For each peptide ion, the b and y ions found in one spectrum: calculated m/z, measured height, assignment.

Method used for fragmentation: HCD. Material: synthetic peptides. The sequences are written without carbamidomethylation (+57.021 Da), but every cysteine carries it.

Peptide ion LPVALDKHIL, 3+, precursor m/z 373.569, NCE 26
132.102	9	y1
211.144	5	b2
245.186	11	y2
255.674	2	y4++
313.187	1	y5++
369.729	5	y6++
382.245	20	y3
405.248	19	y7++
437.761	38	b8++
454.782	26	y8++
503.308	100	y9++
510.340	13	y4
609.361	1	b6
625.367	17	y5
738.451	18	y6
809.488	59	y7
874.515	2	b8
908.556	15	y8

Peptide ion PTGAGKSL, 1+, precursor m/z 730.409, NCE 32
199.108	13	b2
219.134	5	y2
256.129	35	b3
327.166	57	b4
347.229	24	y3
384.188	31	b5
404.250	36	y4
475.287	10	y5
512.283	100	b6
532.309	29	y6
599.315	39	b7
633.357	26	y7

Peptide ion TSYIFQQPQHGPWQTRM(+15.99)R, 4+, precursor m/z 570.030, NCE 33
175.119	4	y1
189.087	21	b2
352.150	10	b3
395.530	1	y9+++
465.234	3	b4
470.567	5	y11+++
495.751	1	y7++
524.261	12	y8++
555.939	5	y13+++
592.791	15	y9++
604.962	21	y14+++
642.657	10	y15+++
656.820	4	y10++
697.011	1	y16+++
705.346	100	y11++
769.376	26	y12++
833.405	18	y13++
906.939	27	y14++
963.481	4	y15++

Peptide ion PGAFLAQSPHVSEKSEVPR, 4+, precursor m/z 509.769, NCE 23
155.081	33	b2
226.119	67	b3
422.226	33	y11+++
486.271	67	b5
517.602	100	y14+++
555.297	100	y15+++
587.315	33	y5
604.320	100	y16+++
627.999	67	y17+++
632.836	100	y11++
647.006	67	y18+++
676.352	100	y12++
740.381	67	y13++
775.900	67	y14++

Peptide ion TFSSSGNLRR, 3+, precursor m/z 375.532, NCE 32
175.119	24	y1
249.123	4	b2
308.188	3	y5++
351.704	10	y6++
395.220	19	y7++
438.736	100	y8++
512.270	14	y9++
615.369	2	y5

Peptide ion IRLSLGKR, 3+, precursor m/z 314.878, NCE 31
175.119	100	y1
180.621	8	y3++
235.658	7	b4++
270.192	30	b2
303.214	19	y2
360.235	99	y3
383.277	12	b3
415.272	17	y7++
470.309	60	b4
473.319	22	y4
560.352	6	y5

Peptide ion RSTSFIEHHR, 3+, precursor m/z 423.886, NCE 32
156.593	3	y2++
175.119	39	y1
225.122	24	y3++
289.643	4	y4++
312.178	31	y2
345.188	5	b3
346.185	6	y5++
346.690	2	b6++
432.220	49	b4
449.237	50	y3
479.741	2	b8++
513.759	1	y8++
578.279	62	y4
579.289	100	b5
691.363	16	y5
692.373	23	b6
821.415	20	b7
838.432	2	y6
958.474	5	b8

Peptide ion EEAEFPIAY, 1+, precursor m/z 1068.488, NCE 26
253.118	3	y2
259.092	2	b2
330.130	5	b3
366.202	1	y3
459.172	13	b4
463.255	100	y4
606.241	16	b5
610.324	20	y5
703.293	7	b6
816.377	9	b7
887.415	12	b8

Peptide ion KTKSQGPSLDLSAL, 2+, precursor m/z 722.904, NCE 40
132.102	100	y1
203.139	78	y2
230.150	45	b2
290.171	12	y3
358.245	24	b3
364.208	3	b7++
407.725	9	b8++
445.277	9	b4
464.267	7	b9++
521.780	60	b10++
573.336	22	b5
578.322	3	b11++
621.838	3	b12++
630.357	28	b6
631.366	7	y6
727.410	5	b7
814.442	19	b8
815.451	7	y8
927.526	17	b9
1042.553	45	b10
1155.637	7	b11
1242.669	3	b12

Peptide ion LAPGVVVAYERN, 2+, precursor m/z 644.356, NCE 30
185.128	6	b2
339.203	3	b4
438.271	5	b5
537.340	2	b6
552.296	100	y10++
587.814	4	y11++
751.373	48	y6
850.442	45	y7
949.510	9	y8
1006.532	15	y9
1103.584	14	y10

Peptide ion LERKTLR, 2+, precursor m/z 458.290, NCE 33
175.119	100	y1
243.134	16	b2
288.203	8	y2
337.227	51	y5++
371.235	8	b6++
389.251	15	y3
399.235	15	b3
401.748	11	y6++
517.346	43	y4
527.330	5	b4
628.378	12	b5
741.462	30	b6

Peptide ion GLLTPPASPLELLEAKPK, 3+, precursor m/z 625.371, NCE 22
171.113	5	b2
244.166	2	y2
284.197	11	b3
385.245	20	b4
696.909	4	y13++
745.435	100	y14++
795.959	33	y15++
852.501	6	y16++